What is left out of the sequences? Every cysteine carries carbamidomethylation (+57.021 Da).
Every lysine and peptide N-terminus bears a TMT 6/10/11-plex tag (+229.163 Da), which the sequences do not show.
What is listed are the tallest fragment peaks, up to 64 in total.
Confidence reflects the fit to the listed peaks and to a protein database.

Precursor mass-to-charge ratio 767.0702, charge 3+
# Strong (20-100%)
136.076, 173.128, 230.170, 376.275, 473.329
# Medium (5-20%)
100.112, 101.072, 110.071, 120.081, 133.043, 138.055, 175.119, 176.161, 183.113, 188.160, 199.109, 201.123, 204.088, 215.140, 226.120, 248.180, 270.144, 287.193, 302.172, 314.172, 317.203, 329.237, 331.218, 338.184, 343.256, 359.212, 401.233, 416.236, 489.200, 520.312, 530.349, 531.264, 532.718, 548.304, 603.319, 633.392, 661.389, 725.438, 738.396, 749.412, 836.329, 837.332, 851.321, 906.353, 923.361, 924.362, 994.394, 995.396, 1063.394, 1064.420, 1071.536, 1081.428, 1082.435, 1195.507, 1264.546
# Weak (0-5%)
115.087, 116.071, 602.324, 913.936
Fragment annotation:
376.275 → y1 +K
473.329 → y2 +P
359.212 → b1 +E
416.236 → b2 +G
531.264 → b3 +D
851.321 → b5 +CC
913.936 → b11 2+
331.218 → a1
120.081 → imm(F)
133.043 → imm(C(cam))
230.170 → intact tag
Candidates:
1. EGDCCPTFLCKPK [99%]
Theoretical neutral mass: 2298.1779 Da; Explained intensity: 31%; Bond coverage: 6 of 12; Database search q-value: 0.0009; Source protein: Mucin 5AC, oligomeric mucus/gel-forming (A0A9L0SP35); Measured neutral mass: 2298.189 Da; Residues the ladder does not order: P6-K11

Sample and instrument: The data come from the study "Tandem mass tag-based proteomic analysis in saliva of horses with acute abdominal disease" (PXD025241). Source species: Equus caballus. Enzymatic digestion was performed using trypsin. Data were collected on Q Exactive Plus.